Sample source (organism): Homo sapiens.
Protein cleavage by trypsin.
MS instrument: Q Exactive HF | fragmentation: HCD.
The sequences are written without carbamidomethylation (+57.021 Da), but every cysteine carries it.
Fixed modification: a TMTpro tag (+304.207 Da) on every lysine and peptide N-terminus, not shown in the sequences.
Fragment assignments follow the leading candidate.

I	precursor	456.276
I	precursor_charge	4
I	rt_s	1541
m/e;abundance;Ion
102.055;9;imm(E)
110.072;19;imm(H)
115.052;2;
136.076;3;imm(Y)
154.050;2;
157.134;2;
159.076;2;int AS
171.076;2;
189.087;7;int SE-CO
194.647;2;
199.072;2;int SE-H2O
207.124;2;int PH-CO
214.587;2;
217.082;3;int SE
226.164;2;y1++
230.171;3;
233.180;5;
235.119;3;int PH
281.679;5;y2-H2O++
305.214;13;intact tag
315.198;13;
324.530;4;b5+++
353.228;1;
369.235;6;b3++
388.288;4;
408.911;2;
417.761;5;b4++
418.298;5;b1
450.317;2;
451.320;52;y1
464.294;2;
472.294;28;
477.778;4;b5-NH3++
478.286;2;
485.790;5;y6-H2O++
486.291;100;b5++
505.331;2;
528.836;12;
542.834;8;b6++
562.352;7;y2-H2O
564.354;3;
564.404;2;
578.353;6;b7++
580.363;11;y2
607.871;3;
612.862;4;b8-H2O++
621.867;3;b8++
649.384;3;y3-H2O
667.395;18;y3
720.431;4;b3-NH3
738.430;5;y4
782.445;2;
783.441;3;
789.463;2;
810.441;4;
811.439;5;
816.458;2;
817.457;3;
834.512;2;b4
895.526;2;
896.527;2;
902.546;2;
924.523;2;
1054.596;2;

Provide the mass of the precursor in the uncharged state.
Using (m/z − 1.00728) × 4, the mass is 1821.075 Da.

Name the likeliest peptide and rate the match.
LYRPHLASEK
Certainty: high

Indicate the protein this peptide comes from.
Tyrosine-protein kinase BTK (BTK, Q06187), residues 616 to 625.

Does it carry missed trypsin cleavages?
No site was missed.